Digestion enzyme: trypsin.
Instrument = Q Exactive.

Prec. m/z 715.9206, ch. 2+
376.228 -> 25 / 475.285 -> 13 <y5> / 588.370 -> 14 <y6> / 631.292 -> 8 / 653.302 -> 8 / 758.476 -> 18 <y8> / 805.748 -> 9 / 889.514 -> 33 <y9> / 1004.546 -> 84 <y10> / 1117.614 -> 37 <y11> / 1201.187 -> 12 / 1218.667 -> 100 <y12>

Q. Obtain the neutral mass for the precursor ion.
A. It is 1429.827 Da, since (m/z − 1.00728) × 2 gives that value.

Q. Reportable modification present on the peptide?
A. No, none.

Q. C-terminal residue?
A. That is lysine (K).

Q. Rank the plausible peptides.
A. {"VITLDMGLLVAGTK": 0.99}

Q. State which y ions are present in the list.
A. y5, y6, y8, y9, y10, y11 and y12.

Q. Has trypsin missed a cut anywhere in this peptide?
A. No missed sites.

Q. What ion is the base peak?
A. mz=1218.667; ion=y12; description=the last 12 residues (TLDMGLLVAGTK), charge 1+

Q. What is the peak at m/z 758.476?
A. Ion: y8. m/z: 758.476. Corresponds to the last 8 residues (GLLVAGTK), charge 1+.